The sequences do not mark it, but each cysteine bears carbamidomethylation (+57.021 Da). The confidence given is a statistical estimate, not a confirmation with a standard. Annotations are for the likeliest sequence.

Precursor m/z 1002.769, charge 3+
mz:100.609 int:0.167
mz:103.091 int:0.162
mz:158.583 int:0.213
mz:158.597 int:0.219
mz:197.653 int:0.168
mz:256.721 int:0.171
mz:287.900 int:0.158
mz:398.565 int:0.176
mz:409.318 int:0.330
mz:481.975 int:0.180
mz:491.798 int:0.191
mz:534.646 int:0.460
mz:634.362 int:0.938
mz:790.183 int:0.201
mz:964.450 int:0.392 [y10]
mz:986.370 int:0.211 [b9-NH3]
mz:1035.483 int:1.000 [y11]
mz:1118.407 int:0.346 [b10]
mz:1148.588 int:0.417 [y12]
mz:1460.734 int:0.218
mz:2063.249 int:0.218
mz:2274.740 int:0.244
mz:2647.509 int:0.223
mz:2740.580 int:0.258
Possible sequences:
- EDEKGDDVDDPENQNSALADTDASGGLTK - 0.60
- something unlisted - 0.40
Neutral mass: 3005.285 Da

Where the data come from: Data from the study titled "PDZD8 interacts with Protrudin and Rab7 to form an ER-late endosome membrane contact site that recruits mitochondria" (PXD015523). Taxonomy: Homo sapiens. Cleavage enzyme: trypsin. The measurements were made on Q Exactive Plus. Where isotope peaks gave a fragment's charge, it was converted to its singly charged m/z.